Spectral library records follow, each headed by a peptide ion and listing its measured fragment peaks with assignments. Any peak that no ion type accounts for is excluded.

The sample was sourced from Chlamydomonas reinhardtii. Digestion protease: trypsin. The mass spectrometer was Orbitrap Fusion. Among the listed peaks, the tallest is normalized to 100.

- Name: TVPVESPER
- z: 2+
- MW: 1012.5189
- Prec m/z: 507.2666
n	MZ	abundance	label
1	173.128	51	a2
2	201.123	18	b2
3	326.169	11	int(PVE)
4	401.214	14	y3
5	407.208	100	y7 2+
6	488.245	15	y4
7	617.289	62	y5
8	716.357	20	y6
9	813.410	66	y7
ID confidence: high, 99%

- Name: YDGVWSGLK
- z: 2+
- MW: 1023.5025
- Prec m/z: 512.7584
n	MZ	abundance	label
1	72.081	13	imm. V
2	86.097	18	imm. L/I
3	129.102	6	y1-H2O
4	136.076	100	imm. Y
5	147.112	6	y1
6	159.091	4	imm. W
7	251.101	16	a2
8	279.098	5	b2
9	317.216	4	y3
10	336.118	5	b3
11	404.247	13	y4
12	590.326	19	y5
13	746.416	26	y7
14	861.440	14	y8
ID confidence: high, 99%

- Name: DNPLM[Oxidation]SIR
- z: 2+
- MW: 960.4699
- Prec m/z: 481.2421
n	MZ	abundance	label
1	175.119	13	y1
2	212.066	10	b2-H2O
3	213.050	15	b2-NH3
4	230.077	20	b2
5	366.707	100	y6 2+
6	375.235	18	y3
7	458.272	16	y4-CH4SO
8	522.270	34	y4
9	571.357	10	y5-CH4SO
10	635.355	18	y5
11	668.409	35	y6-CH4SO
12	732.407	51	y6
ID confidence: high, 99%

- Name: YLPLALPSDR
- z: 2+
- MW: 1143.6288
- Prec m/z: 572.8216
n	MZ	abundance	label
1	136.076	26	imm. Y
2	249.159	34	a2
3	282.181	14	int(PLA)
4	374.205	10	b3
5	434.747	100	y8 2+
6	474.231	43	y4
7	587.315	23	y5
8	658.352	61	y6
9	771.436	31	y7
10	868.489	70	y8
ID confidence: high, 99%